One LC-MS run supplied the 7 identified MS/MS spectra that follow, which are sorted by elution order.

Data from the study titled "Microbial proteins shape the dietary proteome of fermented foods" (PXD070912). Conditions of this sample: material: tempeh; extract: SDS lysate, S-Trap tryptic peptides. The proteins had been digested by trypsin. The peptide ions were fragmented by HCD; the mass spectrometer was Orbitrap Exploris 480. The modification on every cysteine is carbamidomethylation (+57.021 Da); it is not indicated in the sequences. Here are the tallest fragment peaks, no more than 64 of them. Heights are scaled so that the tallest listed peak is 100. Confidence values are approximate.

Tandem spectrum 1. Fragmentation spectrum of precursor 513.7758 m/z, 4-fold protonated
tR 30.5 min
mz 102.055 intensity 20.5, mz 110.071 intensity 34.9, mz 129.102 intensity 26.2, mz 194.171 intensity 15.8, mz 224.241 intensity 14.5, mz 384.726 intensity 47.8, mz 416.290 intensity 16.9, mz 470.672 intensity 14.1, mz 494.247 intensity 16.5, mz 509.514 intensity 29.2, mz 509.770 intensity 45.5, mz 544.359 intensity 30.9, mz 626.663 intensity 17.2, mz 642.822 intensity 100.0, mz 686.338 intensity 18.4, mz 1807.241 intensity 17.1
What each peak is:
110.071  immonium H
384.726  y6(2+)
416.290  y3
509.514  precursor-NH3(4+)
544.359  y4
626.663  b16(3+)
642.822  b11(2+)
686.338  b12(2+)
Match: RGSRSQQQLQDSHQKIR
Estimated probability: 90%

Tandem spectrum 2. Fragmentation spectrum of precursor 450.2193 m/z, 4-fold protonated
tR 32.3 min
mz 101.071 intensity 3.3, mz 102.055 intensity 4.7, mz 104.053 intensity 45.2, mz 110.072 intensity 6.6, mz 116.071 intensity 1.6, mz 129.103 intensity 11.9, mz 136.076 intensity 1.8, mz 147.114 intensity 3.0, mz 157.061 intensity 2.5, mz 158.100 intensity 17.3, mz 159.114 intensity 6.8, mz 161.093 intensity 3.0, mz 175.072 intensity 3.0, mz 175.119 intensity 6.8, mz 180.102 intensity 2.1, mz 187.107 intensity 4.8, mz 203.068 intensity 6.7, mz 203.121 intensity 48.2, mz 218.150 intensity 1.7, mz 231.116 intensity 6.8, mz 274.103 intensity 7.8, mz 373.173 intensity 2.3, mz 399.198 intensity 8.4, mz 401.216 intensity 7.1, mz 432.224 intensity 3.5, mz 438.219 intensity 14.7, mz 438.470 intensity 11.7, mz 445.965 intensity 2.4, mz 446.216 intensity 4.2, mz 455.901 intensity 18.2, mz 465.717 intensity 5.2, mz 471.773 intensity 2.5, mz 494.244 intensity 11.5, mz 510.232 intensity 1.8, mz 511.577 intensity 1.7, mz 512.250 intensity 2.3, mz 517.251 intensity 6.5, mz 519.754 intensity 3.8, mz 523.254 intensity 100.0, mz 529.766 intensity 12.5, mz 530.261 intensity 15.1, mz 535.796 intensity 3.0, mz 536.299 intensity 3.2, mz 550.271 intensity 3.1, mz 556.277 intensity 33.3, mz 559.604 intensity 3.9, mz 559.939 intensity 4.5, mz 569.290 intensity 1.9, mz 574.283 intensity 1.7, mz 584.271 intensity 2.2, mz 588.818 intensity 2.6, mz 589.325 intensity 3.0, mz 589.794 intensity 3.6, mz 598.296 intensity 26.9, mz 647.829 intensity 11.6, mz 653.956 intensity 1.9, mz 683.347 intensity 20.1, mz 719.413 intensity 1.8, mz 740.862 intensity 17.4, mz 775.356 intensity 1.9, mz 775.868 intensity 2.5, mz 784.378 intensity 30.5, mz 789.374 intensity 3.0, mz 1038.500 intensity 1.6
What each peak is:
102.055  immonium E
104.053  immonium M
110.072  immonium H
159.114  int VS-CO
175.072  int SD-CO
175.119  y1
187.107  int VS
203.068  int SD
203.121  a2
231.116  b2
274.103  int SDA
373.173  int VSDA
399.198  y9(3+)
401.216  y3
432.224  y10(3+)
445.965  precursor-NH3(4+)
446.216  precursor-NH3(4+) isotope
455.901  y11(3+)
465.717  y7(2+)
494.244  y12(3+)
512.250  y4-H2O
523.254  y13(3+)
529.766  y8(2+)
530.261  y4
556.277  y14(3+)
598.296  y9(2+)
647.829  y10(2+)
683.347  y11(2+)
740.862  y12(2+)
775.868  y13-NH3(2+)
784.378  y13(2+)
Match: MVSDAVHKREDEPER
Estimated probability: 99%

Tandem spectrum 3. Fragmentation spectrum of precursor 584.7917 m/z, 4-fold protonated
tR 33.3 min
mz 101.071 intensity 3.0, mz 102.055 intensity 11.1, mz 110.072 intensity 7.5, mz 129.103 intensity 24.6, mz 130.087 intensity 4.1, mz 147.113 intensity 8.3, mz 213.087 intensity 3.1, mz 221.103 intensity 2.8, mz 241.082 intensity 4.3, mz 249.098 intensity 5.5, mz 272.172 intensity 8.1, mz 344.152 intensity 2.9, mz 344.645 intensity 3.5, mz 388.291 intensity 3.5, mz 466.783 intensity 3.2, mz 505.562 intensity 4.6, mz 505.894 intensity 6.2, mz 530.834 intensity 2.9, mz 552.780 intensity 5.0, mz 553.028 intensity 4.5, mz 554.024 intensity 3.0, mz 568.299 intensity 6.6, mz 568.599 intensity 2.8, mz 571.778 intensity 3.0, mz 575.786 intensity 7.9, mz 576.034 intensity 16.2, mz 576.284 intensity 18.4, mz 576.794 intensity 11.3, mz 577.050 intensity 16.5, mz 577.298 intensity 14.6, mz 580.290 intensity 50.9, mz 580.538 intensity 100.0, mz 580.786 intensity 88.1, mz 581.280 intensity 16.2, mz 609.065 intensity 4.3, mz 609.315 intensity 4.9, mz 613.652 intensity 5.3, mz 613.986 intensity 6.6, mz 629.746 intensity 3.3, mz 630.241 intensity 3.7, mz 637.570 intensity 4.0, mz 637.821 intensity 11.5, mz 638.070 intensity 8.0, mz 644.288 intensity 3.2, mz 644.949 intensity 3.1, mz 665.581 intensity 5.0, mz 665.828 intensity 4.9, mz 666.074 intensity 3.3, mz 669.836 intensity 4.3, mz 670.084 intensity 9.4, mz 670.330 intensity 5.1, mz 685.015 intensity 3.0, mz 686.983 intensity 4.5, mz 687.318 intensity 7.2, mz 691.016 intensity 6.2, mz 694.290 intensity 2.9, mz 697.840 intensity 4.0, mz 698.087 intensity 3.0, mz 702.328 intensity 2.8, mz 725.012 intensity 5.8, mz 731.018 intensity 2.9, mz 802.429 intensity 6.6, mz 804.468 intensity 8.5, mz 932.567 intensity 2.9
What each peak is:
101.071  a1
102.055  immonium E
110.072  immonium H
129.103  y1-H2O
130.087  y1-NH3
147.113  y1
249.098  b2-NH3
388.291  y3
466.783  y8(2+)
530.834  y9(2+)
552.780  y19(4+)
553.028  y19(4+) isotope
580.290  precursor-H2O(4+)
580.538  precursor-NH3(4+)
580.786  precursor-NH3(4+) isotope
629.746  b11-H2O(2+)
630.241  b11-NH3(2+)
691.016  y18(3+)
694.290  b12-NH3(2+)
802.429  y14(2+)
804.468  y7
932.567  y8
Match: QHDQSHGDQNEKKGIMDKIK
Estimated probability: 90%

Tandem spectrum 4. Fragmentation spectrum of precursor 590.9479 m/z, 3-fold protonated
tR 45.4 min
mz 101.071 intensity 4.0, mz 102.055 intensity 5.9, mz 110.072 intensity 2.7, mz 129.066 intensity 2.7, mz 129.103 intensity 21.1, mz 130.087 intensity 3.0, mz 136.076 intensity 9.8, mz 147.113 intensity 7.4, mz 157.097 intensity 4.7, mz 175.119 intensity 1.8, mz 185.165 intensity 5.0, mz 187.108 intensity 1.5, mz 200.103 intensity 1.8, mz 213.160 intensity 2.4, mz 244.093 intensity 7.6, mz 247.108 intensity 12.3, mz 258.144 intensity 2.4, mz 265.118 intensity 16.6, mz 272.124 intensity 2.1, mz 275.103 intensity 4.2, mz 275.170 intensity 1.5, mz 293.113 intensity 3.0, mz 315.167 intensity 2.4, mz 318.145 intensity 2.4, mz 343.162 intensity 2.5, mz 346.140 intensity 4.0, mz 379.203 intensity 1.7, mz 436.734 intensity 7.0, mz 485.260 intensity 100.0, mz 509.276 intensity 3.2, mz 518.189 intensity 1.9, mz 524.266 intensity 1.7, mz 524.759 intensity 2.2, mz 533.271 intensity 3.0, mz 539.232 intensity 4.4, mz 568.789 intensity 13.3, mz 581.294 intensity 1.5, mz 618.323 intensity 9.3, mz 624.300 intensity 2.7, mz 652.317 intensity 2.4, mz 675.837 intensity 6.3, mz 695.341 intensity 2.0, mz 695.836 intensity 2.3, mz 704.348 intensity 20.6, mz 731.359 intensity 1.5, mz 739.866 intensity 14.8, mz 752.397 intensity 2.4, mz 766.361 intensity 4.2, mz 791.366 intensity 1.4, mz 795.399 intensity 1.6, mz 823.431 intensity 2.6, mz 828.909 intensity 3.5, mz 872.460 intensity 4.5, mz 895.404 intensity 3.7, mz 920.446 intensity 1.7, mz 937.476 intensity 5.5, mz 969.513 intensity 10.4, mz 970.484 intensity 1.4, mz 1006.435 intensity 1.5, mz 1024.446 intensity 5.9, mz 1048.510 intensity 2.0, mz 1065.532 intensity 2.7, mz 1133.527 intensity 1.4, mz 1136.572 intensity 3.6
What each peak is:
101.071  immonium Q
102.055  a1
129.066  int AG
129.103  y1-H2O
130.087  y1-NH3
136.076  immonium Y
147.113  y1
200.103  int AQ
244.093  int AGD
258.144  y2-NH3
265.118  a2
272.124  int GDV
275.103  b2-H2O
275.170  y2
293.113  b2
315.167  int AKD
343.162  int AGDV
346.140  b3-H2O
509.276  y4
518.189  b5-H2O
524.266  y9-H2O(2+)
524.759  y9-NH3(2+)
533.271  y9(2+)
568.789  y10(2+)
618.323  y11(2+)
624.300  y5
675.837  y12(2+)
695.341  y13-H2O(2+)
695.836  y13-NH3(2+)
704.348  y13(2+)
731.359  y14-NH3(2+)
739.866  y14(2+)
752.397  y6
823.431  y7
920.446  y8-NH3
937.476  y8
1048.510  y9-NH3
1065.532  y9
1136.572  y10
Match: EYAGDVAQNAKDYAQK
Estimated probability: 99%

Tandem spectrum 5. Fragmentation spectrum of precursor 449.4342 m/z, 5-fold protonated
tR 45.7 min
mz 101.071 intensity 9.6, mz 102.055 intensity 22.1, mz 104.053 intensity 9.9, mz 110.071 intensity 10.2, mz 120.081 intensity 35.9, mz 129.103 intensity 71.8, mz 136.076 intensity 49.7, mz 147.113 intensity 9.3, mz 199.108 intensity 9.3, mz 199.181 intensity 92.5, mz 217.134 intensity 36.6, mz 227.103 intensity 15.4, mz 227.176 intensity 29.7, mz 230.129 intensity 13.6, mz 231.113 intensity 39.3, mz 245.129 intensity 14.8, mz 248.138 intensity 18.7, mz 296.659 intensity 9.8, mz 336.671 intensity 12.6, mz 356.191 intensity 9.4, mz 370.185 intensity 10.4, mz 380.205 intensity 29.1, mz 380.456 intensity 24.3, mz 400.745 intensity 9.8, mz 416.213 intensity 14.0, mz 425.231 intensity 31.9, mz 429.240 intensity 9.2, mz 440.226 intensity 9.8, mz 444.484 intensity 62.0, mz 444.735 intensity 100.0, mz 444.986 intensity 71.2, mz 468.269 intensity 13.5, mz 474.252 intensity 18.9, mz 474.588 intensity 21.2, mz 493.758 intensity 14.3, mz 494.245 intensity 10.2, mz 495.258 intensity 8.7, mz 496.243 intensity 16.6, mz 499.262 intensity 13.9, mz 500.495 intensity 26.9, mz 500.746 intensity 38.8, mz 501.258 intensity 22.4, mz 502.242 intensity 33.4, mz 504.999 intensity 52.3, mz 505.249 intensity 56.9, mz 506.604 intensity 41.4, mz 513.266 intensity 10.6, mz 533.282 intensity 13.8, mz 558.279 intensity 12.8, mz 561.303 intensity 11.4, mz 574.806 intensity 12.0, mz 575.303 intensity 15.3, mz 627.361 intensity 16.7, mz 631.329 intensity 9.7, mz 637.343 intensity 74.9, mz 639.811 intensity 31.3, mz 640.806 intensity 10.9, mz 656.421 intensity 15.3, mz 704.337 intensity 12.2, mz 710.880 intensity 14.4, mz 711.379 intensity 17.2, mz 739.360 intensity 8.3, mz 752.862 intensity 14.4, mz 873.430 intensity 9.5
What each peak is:
101.071  immonium Q
102.055  immonium E
104.053  immonium M
110.071  immonium H
129.103  y1-H2O
136.076  immonium Y
147.113  y1
199.181  a2
227.176  b2
416.213  int EKGT
429.240  y7(2+)
493.758  y8(2+)
499.262  y4
502.242  y12(3+)
513.266  int PEKGT
558.279  y9(2+)
627.361  y5
639.811  y10(2+)
704.337  y11(2+)
752.862  y12(2+)
Match: LLPEKGTPEYEEMVKSHQK
Estimated probability: 99%

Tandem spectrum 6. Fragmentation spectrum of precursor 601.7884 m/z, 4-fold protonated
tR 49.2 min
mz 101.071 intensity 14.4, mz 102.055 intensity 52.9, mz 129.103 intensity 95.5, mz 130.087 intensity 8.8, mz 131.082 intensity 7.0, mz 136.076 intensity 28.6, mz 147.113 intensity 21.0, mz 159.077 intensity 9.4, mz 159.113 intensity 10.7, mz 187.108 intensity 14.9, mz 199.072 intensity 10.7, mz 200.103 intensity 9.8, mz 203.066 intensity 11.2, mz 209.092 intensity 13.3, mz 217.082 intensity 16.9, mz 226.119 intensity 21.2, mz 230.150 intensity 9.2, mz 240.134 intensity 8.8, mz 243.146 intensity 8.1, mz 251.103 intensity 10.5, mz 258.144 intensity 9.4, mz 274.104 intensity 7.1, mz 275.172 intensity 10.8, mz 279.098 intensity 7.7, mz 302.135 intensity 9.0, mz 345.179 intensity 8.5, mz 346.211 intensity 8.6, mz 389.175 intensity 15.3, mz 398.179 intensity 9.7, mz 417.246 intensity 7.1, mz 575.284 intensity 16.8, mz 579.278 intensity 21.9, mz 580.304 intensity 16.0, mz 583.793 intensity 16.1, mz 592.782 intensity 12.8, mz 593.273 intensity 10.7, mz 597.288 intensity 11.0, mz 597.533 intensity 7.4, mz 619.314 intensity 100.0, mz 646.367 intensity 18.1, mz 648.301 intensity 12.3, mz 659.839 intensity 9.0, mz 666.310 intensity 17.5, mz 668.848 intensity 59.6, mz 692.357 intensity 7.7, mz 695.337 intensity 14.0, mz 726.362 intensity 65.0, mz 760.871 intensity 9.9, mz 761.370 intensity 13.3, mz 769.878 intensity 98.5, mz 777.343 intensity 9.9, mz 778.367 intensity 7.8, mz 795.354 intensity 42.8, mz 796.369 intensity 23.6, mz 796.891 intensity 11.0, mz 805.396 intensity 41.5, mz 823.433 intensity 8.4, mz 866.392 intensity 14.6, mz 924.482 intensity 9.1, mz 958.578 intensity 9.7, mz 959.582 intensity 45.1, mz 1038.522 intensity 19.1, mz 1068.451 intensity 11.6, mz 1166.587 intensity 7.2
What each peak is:
101.071  immonium Q
102.055  immonium E
129.103  y1-H2O
130.087  y1-NH3
131.082  int AS-CO
136.076  immonium Y
147.113  y1
159.077  int AS
199.072  int SE-H2O
200.103  int AQ
203.066  int SD
217.082  int SE
230.150  b2
251.103  int DY-CO
258.144  y2-NH3
274.104  int ASD
275.172  y2
279.098  int DY
302.135  int SDV
345.179  b3
346.211  y3
389.175  b7-H2O(2+)
398.179  b7(2+)
417.246  y4
575.284  y10-NH3(2+)
579.278  b5
583.793  y10(2+)
597.288  precursor-H2O(4+)
597.533  precursor-NH3(4+)
619.314  y11(2+)
648.301  b6-H2O
659.839  y12-H2O(2+)
666.310  b6
668.848  y12(2+)
695.337  y6
726.362  y13(2+)
760.871  y14-H2O(2+)
761.370  y14-NH3(2+)
769.878  y14(2+)
777.343  b7-H2O
795.354  b7
796.891  y15-NH3(2+)
805.396  y15(2+)
823.433  y7
866.392  b8
924.482  y8
1038.522  y9
1068.451  b10
1166.587  y10
Match: TKDYASEASDVAQNTKDYAAQK
Estimated probability: 99%

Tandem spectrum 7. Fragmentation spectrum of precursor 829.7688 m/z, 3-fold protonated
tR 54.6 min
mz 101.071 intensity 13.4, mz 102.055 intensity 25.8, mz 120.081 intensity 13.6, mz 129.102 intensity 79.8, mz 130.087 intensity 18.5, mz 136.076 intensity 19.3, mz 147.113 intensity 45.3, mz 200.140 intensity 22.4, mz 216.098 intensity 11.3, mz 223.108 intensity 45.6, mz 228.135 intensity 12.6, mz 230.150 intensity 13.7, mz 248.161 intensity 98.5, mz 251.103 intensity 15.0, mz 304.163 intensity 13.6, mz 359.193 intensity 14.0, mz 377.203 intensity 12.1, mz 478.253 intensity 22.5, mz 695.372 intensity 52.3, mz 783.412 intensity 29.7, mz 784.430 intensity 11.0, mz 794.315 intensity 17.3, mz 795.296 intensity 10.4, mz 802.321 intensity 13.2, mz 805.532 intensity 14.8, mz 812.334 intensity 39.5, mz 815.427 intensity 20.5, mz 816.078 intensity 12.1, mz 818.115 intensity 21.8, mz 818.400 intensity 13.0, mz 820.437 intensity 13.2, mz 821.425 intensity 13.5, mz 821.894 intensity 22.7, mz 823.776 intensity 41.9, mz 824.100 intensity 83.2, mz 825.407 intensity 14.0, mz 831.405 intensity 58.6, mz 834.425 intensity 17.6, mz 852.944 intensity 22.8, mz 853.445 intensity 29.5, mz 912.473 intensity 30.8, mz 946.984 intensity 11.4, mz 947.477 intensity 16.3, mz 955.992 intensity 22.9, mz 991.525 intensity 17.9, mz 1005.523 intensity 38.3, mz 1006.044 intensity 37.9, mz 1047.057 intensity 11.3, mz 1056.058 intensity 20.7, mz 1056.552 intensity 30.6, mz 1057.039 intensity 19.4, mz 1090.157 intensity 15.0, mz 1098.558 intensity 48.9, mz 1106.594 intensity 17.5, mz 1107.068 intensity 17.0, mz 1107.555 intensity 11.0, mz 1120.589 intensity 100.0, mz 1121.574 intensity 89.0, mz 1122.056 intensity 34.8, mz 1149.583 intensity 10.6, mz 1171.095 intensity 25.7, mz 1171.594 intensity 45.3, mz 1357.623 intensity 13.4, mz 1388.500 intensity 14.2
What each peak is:
101.071  a2
102.055  immonium E
129.102  y1-H2O
130.087  y1-NH3
147.113  y1
200.140  a3
228.135  b3
230.150  y2-H2O
248.161  y2
359.193  y3-H2O
377.203  y3
478.253  y4
695.372  y13(2+)
783.412  b8
820.437  y8
824.100  precursor-NH3(3+)
834.425  b16(2+)
852.944  y16(2+)
853.445  y16(2+) isotope
912.473  b18(2+)
946.984  b19-H2O(2+)
947.477  b19-NH3(2+)
955.992  b19(2+)
1005.523  b20(2+)
1056.058  b21(2+)
1056.552  b21(2+) isotope
1098.558  b11
1121.574  y21-H2O(2+)
1171.095  b23(2+)
1171.594  y22-NH3(2+)
Match: AGVVGRQDISDVARNEGVSVTETK
Estimated probability: 90%